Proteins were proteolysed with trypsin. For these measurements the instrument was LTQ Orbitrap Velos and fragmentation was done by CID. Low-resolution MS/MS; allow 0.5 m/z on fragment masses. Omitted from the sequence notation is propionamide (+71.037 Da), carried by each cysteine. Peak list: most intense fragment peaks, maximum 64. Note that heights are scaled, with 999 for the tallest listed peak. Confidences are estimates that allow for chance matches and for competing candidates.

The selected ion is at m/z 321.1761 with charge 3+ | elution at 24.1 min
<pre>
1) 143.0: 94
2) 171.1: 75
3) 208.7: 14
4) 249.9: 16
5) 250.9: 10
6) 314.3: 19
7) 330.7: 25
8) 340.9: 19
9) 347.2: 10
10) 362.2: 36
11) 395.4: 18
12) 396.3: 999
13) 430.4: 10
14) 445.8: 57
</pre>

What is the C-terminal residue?
R, that is, arginine.

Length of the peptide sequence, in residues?
It has 8 residues.

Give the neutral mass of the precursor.
Multiplying (m/z − 1.00728) by 3 gives a neutral mass of 960.506 Da.

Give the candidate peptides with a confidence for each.
AVMDEIKR
How sure: 99%

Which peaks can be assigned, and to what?
143.0 (a2), 171.1 (b2), 396.3 (y6++), 445.8 (y7++)

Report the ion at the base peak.
mz=396.3; ion=y6++; description=the last 6 residues (MDEIKR), charge 2+

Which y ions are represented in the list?
y6 and y7.

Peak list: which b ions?
b2.

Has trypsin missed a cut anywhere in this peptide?
Yes: after K7 (1 in all).